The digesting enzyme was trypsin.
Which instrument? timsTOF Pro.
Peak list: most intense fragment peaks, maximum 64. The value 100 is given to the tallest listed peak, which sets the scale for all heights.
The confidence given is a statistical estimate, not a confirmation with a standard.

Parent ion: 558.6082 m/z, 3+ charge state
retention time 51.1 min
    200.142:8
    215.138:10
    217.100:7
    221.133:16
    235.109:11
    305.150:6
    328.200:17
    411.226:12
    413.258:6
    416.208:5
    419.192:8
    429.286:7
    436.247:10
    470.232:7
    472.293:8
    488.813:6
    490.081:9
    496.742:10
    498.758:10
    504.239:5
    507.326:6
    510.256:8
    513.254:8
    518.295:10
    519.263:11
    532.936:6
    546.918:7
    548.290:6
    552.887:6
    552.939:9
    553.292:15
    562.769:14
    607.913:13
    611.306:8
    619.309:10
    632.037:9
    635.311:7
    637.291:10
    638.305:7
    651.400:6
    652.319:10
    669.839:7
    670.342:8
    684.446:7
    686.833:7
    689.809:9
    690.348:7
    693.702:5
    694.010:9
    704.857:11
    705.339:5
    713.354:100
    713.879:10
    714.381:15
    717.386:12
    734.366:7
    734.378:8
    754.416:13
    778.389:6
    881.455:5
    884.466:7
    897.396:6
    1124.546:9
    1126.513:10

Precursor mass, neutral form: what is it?
The value is 1672.803 Da, the product of (m/z − 1.00728) and 3.

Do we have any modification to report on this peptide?
Negative.

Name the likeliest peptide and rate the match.
TFSTLNEFVSHYTK
Chance of being right: 0.99
Next best: -

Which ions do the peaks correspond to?
411.226 y3, 548.290 y4, 635.311 y5, 734.378 y6, 881.455 y7, 1124.546 y9, 562.769 y9²⁺, 619.309 y10²⁺, 669.839 y11²⁺, 713.354 y12²⁺, 496.742 y8-H2O²⁺, 778.389 y13-NH3²⁺, 419.192 b4-H2O, 221.133 a2, 552.939 precursor-NH3³⁺, 670.342 y11²⁺ 13C

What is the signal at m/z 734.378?
At m/z 734.378 the ion is y6, which denotes the last 6 residues (VSHYTK), charge 1+.

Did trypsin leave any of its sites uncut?
Zero.

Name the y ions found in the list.
y3, y4, y5, y6, y7, y9, y10, y11 and y12.